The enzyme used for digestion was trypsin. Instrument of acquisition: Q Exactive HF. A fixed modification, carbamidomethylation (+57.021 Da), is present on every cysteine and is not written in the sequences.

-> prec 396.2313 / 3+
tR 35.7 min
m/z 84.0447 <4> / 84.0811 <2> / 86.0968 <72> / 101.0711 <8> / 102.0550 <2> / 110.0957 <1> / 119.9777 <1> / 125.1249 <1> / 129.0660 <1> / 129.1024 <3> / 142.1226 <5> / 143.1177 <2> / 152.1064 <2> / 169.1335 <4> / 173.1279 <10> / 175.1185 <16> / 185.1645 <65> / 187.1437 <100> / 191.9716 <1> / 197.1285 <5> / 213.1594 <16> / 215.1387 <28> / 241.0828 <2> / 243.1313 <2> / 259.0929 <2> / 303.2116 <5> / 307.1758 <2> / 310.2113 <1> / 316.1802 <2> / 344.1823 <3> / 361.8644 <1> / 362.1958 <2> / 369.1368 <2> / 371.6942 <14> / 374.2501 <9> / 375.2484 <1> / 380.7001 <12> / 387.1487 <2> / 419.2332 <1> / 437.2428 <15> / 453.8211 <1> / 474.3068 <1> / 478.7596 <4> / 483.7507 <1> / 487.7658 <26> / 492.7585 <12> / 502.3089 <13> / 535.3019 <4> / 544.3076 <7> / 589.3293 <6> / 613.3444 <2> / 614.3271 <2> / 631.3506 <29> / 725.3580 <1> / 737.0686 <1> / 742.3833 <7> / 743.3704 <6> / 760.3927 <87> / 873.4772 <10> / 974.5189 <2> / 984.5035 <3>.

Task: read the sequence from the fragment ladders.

The neutral mass of the precursor (m/z 396.2313, 3+) is 1185.672 Da.

Starting from water plus a proton (19.018), the y series reads from the C-terminus:
y1 175.1185: +156.1007 = R
y2 303.2116: +128.0931 = K
y3 374.2501: +71.0385 = A
y4 502.3089: +128.0588 = Q
y5 631.3506: +129.0417 = E
y6 760.3927: +129.0421 = E
y7 873.4772: +113.0845 = L/I
y8 974.5189: +101.0417 = T
Delta mass, final y ion to intact peptide (MH+): 212.16 = a mass that would fit L/I + V

That gives (212.16 Da)TLEEQAKR; these steps do not settle the rest. L is written for L/I.

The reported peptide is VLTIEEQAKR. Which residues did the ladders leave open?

- VL: calculated 212.152, observed 212.16
The peptide's calculated mass is 1185.672 Da.

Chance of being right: 0.99
Ions assigned: Imm-E-H2O at 84.0447; Imm-K-NH3 at 84.0811; Imm-L/I at 86.0968; Imm-Q at 101.0711; Imm-E at 102.0550; y1 at 175.1185; a2 at 185.1645; internal-LT-CO at 187.1437; internal-LT-H2O at 197.1285; b2 at 213.1594; internal-LT at 215.1387; internal-EE-H2O at 241.0828; internal-IE at 243.1313; internal-EE at 259.0929; y2 at 303.2116; y5-H2O 2+ at 307.1758; y5 2+ at 316.1802; internal-TIE at 344.1823; internal-EEQ-H2O at 369.1368; y6-H2O 2+ at 371.6942; y3 at 374.2501; y6 2+ at 380.7001; internal-EEQ at 387.1487; y7 2+ at 437.2428; y8-H2O 2+ at 478.7596; y8 2+ at 487.7658; y4 at 502.3089; y9-H2O 2+ at 535.3019; y9 2+ at 544.3076; y5-H2O at 613.3444; y5-NH3 at 614.3271; y5 at 631.3506; y6-H2O at 742.3833; y6-NH3 at 743.3704; y6 at 760.3927; y7 at 873.4772; y8 at 974.5189